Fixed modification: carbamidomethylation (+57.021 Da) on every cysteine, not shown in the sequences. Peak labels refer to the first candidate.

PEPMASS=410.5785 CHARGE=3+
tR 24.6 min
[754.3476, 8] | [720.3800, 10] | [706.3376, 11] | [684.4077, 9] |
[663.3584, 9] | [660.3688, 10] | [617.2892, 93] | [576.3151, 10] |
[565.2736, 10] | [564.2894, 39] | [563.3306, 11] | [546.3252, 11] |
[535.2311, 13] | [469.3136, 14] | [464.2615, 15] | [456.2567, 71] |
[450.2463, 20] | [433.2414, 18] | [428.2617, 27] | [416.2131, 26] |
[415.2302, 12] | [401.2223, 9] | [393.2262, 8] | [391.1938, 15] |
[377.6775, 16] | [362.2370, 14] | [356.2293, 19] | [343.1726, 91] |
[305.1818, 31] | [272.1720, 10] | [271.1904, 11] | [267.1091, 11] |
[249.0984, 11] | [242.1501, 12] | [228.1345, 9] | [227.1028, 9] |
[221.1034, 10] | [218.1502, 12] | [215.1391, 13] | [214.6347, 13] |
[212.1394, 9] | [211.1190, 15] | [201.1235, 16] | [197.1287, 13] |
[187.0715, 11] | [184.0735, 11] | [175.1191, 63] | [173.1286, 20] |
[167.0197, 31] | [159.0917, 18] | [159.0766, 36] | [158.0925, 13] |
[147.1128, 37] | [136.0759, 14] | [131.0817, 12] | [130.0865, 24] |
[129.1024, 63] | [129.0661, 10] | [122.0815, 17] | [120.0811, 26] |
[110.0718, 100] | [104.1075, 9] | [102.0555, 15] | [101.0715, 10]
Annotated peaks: y1 at 147.1128, y2 at 218.1502, y3 at 305.1818, y4 at 433.2414, y5 at 546.3252, y6 at 660.3688, b3 at 356.2293, b4 at 469.3136, b6 at 684.4077, y1-H2O at 129.1024, y1-NH3 at 130.0865, y2-NH3 at 201.1235, y4-H2O at 415.2302, y4-NH3 at 416.2131, imm Q at 101.0715
Rank 1: KVQLTNIQSAK
Conf.: secure, 99%
Alternatives: none in contention
Precursor mass error: -0.2 ppm
Intensity explained: 23%
Bond coverage: 8 of 10
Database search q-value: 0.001
Observed mass: 1228.714 Da
Probable co-eluting peptide: ARDLIDAEHPESER [z=4] - y1 at 175.1191, b3 at 343.1726, y3 at 391.1938, b4 at 456.2567, y5 at 617.2892, y6 at 754.3476

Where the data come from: The sample derives from Macrostomum lignano. Sample details: strain: DV1. Proteins were cut into peptides with trypsin. Setup: Q Exactive, HCD.